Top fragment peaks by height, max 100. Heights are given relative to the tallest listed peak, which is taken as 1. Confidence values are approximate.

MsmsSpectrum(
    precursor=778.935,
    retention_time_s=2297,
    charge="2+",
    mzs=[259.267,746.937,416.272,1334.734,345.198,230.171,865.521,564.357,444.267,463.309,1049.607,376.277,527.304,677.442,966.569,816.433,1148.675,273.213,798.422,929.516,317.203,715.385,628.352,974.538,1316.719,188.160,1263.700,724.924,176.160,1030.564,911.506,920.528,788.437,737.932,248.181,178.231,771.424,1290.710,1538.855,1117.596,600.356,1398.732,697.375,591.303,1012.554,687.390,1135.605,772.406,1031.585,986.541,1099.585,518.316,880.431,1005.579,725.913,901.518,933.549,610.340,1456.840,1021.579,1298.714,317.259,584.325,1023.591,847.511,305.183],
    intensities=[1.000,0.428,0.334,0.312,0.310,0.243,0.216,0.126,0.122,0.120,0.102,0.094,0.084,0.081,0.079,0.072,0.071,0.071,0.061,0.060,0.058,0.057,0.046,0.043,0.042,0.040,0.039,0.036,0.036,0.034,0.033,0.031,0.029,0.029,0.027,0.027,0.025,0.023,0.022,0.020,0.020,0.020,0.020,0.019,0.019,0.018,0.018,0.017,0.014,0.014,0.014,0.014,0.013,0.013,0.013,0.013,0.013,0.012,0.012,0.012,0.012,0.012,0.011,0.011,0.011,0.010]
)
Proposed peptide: [TMT6plex]-DVM[Oxidation]TSTLTSK[TMT6plex] (confidence 0.99)
Modified residues: a TMT 6/10/11-plex tag on the N-terminus, oxidation on M3 and a TMT 6/10/11-plex tag on K10; Calculated monoisotopic mass: 1555.8533 Da; Bonds covered: 8 of 9; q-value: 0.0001; Observed mass: 1555.855 Da
Annotation: 230.171: cleaved tag; 317.203: a1; 345.198: b1; 376.277: y1; 416.272: a2; 444.267: b2; 463.309: y2; 527.304: b3-CH4SO; 564.357: y3; 591.303: b3; 628.352: b4-CH4SO; 677.442: y4; 715.385: b5-CH4SO; 746.937: p-CH4SO++; 816.433: b6-CH4SO; 847.511: y6-H2O; 865.521: y6; 880.431: b6; 929.516: b7-CH4SO; 966.569: y7; 1030.564: b8-CH4SO; 1049.607: y8-CH4SO; 1117.596: b9-CH4SO; 1148.675: y9-CH4SO

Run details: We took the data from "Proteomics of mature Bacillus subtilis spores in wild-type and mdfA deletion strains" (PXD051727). organism=Bacillus subtilis PY79. Sample conditions: strain: PY79; material: mature spores; extract: high pH reversed-phase peptide fraction; fraction: 4. The proteins had been digested by trypsin. MS/MS acquired on Orbitrap Fusion.